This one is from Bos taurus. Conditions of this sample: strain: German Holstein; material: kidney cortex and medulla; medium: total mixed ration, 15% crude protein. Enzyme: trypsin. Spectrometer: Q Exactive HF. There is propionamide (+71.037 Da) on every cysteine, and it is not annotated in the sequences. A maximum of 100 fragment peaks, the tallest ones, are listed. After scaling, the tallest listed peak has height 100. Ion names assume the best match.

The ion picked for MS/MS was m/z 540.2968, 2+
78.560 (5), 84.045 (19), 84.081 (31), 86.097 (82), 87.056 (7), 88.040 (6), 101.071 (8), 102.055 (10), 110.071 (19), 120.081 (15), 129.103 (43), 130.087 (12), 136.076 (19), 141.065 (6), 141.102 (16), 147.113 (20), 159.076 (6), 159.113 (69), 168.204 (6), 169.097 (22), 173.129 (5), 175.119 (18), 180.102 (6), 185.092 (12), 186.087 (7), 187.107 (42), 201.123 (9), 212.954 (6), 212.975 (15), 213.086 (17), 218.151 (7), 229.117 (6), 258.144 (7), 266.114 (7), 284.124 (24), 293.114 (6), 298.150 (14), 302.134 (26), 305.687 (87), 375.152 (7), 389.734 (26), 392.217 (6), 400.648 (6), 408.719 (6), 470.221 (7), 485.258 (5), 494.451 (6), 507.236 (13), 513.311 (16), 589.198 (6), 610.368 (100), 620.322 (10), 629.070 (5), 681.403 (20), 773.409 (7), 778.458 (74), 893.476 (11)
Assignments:
y1 175.119
y4 513.311
y5 610.368
y5^2 305.687
y6 681.403
y7 778.458
y7^2 389.734
y8 893.476
b2 187.107
b3 302.134
b5 470.221
b2-H2O 169.097
b3-H2O 284.124
a2 159.113
internal-DP-CO 185.092
internal-DP 213.086
imm Q-NH3 84.045
imm L/I 86.097
imm D 88.040
imm Q 101.071
Candidate: SVDPAPPQLR
ID confidence: very strong, 99%
Modifications: none
Error: +1.8 ppm
Bonds covered: 6 of 9
Protein's organism: Bos taurus
Neutral mass: 1078.579 Da